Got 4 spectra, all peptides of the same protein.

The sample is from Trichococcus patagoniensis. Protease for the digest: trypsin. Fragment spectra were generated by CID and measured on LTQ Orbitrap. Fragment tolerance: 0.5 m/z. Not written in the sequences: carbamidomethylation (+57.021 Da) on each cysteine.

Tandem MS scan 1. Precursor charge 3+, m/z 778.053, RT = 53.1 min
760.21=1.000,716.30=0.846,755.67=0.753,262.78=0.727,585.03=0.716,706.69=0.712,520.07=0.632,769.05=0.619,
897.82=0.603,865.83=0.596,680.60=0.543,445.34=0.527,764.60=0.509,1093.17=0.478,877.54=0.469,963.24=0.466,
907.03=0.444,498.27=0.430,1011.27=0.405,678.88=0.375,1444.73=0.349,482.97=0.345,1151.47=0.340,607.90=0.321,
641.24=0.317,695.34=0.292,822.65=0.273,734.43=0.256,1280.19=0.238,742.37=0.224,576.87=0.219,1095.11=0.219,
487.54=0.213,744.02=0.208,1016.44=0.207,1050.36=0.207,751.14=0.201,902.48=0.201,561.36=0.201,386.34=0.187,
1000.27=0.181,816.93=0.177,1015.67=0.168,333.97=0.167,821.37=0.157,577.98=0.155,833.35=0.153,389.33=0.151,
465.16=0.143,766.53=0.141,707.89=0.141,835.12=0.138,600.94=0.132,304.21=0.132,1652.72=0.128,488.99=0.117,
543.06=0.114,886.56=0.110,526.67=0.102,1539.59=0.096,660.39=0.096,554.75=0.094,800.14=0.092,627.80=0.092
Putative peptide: FFLHFGDLTDSSNLAM(ox)LIM(ox)K, firm, 99%
Ions assigned:
760.21=1.000 (?),716.30=0.846 (?),755.67=0.753 (?),262.78=0.727 (?),585.03=0.716 (?),706.69=0.712 (?),520.07=0.632 (y4),769.05=0.619 (?),
897.82=0.603 (?),865.83=0.596 (?),680.60=0.543 (?),445.34=0.527 (?),764.60=0.509 (?),1093.17=0.478 (y19^2),877.54=0.469 (?),963.24=0.466 (y17^2),
907.03=0.444 (b16^2),498.27=0.430 (?),1011.27=0.405 (?),678.88=0.375 (?),1444.73=0.349 (?),482.97=0.345 (?),1151.47=0.340 (?),607.90=0.321 (?),
641.24=0.317 (b11^2),695.34=0.292 (?),822.65=0.273 (?),734.43=0.256 (?),1280.19=0.238 (?),742.37=0.224 (?),576.87=0.219 (?),1095.11=0.219 (?),
487.54=0.213 (?),744.02=0.208 (?),1016.44=0.207 (?),1050.36=0.207 (?),751.14=0.201 (?),902.48=0.201 (?),561.36=0.201 (y10-H2O^2),386.34=0.187 (?),
1000.27=0.181 (?),816.93=0.177 (?),1015.67=0.168 (?),333.97=0.167 (?),821.37=0.157 (y15^2),577.98=0.155 (?),833.35=0.153 (b15^2 or y7-H2O),389.33=0.151 (y3-H2O),
465.16=0.143 (?),766.53=0.141 (?),707.89=0.141 (?),835.12=0.138 (?),600.94=0.132 (?),304.21=0.132 (?),1652.72=0.128 (?),488.99=0.117 (?),
543.06=0.114 (?),886.56=0.110 (?),526.67=0.102 (?),1539.59=0.096 (?),660.39=0.096 (?),554.75=0.094 (?),800.14=0.092 (?),627.80=0.092 (y11^2)

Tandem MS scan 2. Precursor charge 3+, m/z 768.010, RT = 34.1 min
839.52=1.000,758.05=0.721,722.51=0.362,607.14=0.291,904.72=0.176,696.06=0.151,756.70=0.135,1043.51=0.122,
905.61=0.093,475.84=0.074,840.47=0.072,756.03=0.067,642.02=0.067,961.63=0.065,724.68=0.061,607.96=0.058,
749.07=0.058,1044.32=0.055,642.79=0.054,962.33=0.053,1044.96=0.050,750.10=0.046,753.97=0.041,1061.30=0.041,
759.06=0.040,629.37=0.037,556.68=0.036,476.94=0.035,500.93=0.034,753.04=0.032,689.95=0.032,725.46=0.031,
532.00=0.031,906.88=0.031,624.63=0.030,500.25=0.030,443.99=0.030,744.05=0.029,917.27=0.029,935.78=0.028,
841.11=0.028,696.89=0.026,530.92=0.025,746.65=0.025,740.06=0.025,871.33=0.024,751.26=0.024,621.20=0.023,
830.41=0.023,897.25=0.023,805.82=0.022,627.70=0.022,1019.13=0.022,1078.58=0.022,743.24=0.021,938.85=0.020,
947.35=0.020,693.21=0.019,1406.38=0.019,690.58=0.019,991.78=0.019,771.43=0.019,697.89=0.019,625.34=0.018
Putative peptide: ESYNMYACNGILFNHESPR, firm, 99%
Ions assigned:
839.52=1.000 (y14^2 or b14^2),758.05=0.721 (y13^2),722.51=0.362 (y12^2),607.14=0.291 (b5-H2O),904.72=0.176 (y15^2),696.06=0.151 (y17^3),756.70=0.135 (?),1043.51=0.122 (y17^2),
905.61=0.093 (?),475.84=0.074 (?),840.47=0.072 (?),756.03=0.067 (?),642.02=0.067 (?),961.63=0.065 (?),724.68=0.061 (?),607.96=0.058 (b5-H2O 13C),
749.07=0.058 (?),1044.32=0.055 (?),642.79=0.054 (?),962.33=0.053 (?),1044.96=0.050 (?),750.10=0.046 (?),753.97=0.041 (?),1061.30=0.041 (?),
759.06=0.040 (?),629.37=0.037 (?),556.68=0.036 (?),476.94=0.035 (?),500.93=0.034 (?),753.04=0.032 (?),689.95=0.032 (?),725.46=0.031 (?),
532.00=0.031 (?),906.88=0.031 (?),624.63=0.030 (?),500.25=0.030 (?),443.99=0.030 (?),744.05=0.029 (?),917.27=0.029 (?),935.78=0.028 (?),
841.11=0.028 (?),696.89=0.026 (?),530.92=0.025 (?),746.65=0.025 (?),740.06=0.025 (?),871.33=0.024 (?),751.26=0.024 (?),621.20=0.023 (?),
830.41=0.023 (?),897.25=0.023 (?),805.82=0.022 (?),627.70=0.022 (?),1019.13=0.022 (?),1078.58=0.022 (?),743.24=0.021 (?),938.85=0.020 (?),
947.35=0.020 (?),693.21=0.019 (?),1406.38=0.019 (?),690.58=0.019 (?),991.78=0.019 (?),771.43=0.019 (?),697.89=0.019 (?),625.34=0.018 (?)

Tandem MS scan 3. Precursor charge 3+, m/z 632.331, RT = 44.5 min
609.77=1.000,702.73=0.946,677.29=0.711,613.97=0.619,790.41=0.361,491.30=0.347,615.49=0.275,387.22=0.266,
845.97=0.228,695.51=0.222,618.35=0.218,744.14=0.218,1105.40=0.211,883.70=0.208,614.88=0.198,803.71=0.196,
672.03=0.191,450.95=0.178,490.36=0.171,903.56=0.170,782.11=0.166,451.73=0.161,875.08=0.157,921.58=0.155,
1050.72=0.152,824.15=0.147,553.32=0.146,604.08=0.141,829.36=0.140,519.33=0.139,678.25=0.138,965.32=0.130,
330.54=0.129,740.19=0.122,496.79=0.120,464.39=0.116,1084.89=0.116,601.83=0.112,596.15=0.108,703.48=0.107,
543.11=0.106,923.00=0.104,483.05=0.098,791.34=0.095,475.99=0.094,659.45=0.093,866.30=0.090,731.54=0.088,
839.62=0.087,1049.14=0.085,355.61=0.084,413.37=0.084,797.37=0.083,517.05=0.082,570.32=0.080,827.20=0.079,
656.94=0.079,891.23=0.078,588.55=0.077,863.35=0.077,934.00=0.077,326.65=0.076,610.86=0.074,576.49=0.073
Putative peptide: YFRPAEVELLWGDATK, firm, 99%
Ions assigned:
609.77=1.000 (b10^2),702.73=0.946 (b11^2),677.29=0.711 (y6),613.97=0.619 (?),790.41=0.361 (y7),491.30=0.347 (y5),615.49=0.275 (?),387.22=0.266 (?),
845.97=0.228 (?),695.51=0.222 (?),618.35=0.218 (b5-NH3),744.14=0.218 (?),1105.40=0.211 (b9),883.70=0.208 (?),614.88=0.198 (?),803.71=0.196 (?),
672.03=0.191 (?),450.95=0.178 (?),490.36=0.171 (?),903.56=0.170 (y8),782.11=0.166 (?),451.73=0.161 (?),875.08=0.157 (b15^2),921.58=0.155 (?),
1050.72=0.152 (?),824.15=0.147 (?),553.32=0.146 (b9^2),604.08=0.141 (?),829.36=0.140 (?),519.33=0.139 (?),678.25=0.138 (y6 13C),965.32=0.130 (?),
330.54=0.129 (?),740.19=0.122 (?),496.79=0.120 (b8^2),464.39=0.116 (?),1084.89=0.116 (?),601.83=0.112 (?),596.15=0.108 (?),703.48=0.107 (?),
543.11=0.106 (?),923.00=0.104 (?),483.05=0.098 (?),791.34=0.095 (y7 13C),475.99=0.094 (?),659.45=0.093 (?),866.30=0.090 (?),731.54=0.088 (b12^2),
839.62=0.087 (?),1049.14=0.085 (?),355.61=0.084 (?),413.37=0.084 (?),797.37=0.083 (?),517.05=0.082 (y9^2),570.32=0.080 (?),827.20=0.079 (?),
656.94=0.079 (?),891.23=0.078 (?),588.55=0.077 (?),863.35=0.077 (b7),934.00=0.077 (?),326.65=0.076 (?),610.86=0.074 (?),576.49=0.073 (?)

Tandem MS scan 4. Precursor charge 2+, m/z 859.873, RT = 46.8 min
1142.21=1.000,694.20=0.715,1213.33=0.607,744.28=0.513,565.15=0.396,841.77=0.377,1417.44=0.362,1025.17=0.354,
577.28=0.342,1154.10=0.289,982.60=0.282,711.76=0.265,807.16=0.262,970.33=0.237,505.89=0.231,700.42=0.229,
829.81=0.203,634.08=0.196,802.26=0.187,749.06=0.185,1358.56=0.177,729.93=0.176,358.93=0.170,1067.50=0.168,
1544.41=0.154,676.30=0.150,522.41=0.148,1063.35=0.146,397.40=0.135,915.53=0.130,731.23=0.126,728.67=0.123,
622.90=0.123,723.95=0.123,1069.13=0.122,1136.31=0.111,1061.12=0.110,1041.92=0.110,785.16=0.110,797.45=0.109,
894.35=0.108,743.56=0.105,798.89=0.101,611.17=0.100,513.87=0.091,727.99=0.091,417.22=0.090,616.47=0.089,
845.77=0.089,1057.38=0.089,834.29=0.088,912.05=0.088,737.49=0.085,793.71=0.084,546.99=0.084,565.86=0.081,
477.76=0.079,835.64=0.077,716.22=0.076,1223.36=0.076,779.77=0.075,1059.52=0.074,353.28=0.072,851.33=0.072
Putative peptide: DWGFAGDYIEGM(ox)WR, firm, 99%
Ions assigned:
1142.21=1.000 (y9),694.20=0.715 (y5),1213.33=0.607 (y10),744.28=0.513 (?),565.15=0.396 (y4),841.77=0.377 (?),1417.44=0.362 (y12),1025.17=0.354 (b9),
577.28=0.342 (b5),1154.10=0.289 (b10),982.60=0.282 (?),711.76=0.265 (?),807.16=0.262 (y6),970.33=0.237 (y7),505.89=0.231 (b4),700.42=0.229 (?),
829.81=0.203 (?),634.08=0.196 (b6),802.26=0.187 (y13^2),749.06=0.185 (b7),1358.56=0.177 (?),729.93=0.176 (?),358.93=0.170 (b3),1067.50=0.168 (?),
1544.41=0.154 (b13),676.30=0.150 (?),522.41=0.148 (?),1063.35=0.146 (?),397.40=0.135 (?),915.53=0.130 (?),731.23=0.126 (b7-H2O),728.67=0.123 (?),
622.90=0.123 (?),723.95=0.123 (?),1069.13=0.122 (?),1136.31=0.111 (b10-H2O),1061.12=0.110 (?),1041.92=0.110 (?),785.16=0.110 (?),797.45=0.109 (?),
894.35=0.108 (?),743.56=0.105 (?),798.89=0.101 (?),611.17=0.100 (?),513.87=0.091 (?),727.99=0.091 (?),417.22=0.090 (?),616.47=0.089 (?),
845.77=0.089 (?),1057.38=0.089 (?),834.29=0.088 (?),912.05=0.088 (b8),737.49=0.085 (?),793.71=0.084 (?),546.99=0.084 (y4-H2O),565.86=0.081 (?),
477.76=0.079 (?),835.64=0.077 (?),716.22=0.076 (?),1223.36=0.076 (?),779.77=0.075 (?),1059.52=0.074 (?),353.28=0.072 (?),851.33=0.072 (?)

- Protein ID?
  GDP-mannose 4,6-dehydratase (gmd, A0A2T5IQ36).

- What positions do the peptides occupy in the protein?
  FFLHFGDLTDSSNLAMLIMK (57-76), ESYNMYACNGILFNHESPR (171-189), DWGFAGDYIEGMWR (224-237), YFRPAEVELLWGDATK (299-314).

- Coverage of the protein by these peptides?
  69 of 355 residues; coverage 19%.